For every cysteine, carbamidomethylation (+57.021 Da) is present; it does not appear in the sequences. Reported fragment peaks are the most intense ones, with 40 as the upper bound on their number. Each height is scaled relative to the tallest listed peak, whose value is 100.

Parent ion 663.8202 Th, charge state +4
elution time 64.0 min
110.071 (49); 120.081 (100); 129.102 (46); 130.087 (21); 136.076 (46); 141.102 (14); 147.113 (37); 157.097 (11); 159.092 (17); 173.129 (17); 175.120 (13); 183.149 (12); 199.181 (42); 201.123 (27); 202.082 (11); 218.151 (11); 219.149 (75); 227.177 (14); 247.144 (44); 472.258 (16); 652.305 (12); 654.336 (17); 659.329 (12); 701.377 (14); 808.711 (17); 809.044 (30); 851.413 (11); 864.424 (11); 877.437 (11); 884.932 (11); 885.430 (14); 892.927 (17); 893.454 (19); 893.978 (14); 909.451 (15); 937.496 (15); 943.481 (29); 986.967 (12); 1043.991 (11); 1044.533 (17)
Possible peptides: {"VFVGYNSTGAELRHW[Dioxidation]SDMLANPR": "long shot, 35%"}
Neutral mass: 2651.252 Da
Fragment annotation: 110.07 imm(H), 120.08 imm(F), 129.10 int VG-28, 136.08 imm(Y), 157.10 int VG, 159.09 imm(W), 175.12 y1, 202.08 int NS, 219.15 a2, 247.14 b2, 701.38 y6, 864.42 y14(2+), 885.43 y8-18, 892.93 y15(2+), 986.97 y17(2+), 1043.99 y18(2+)

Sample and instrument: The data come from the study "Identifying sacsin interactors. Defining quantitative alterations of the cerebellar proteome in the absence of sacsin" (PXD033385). The study's record names Homo sapiens and Mus musculus. Proteins were cut into peptides with trypsin. The fragments were produced by HCD.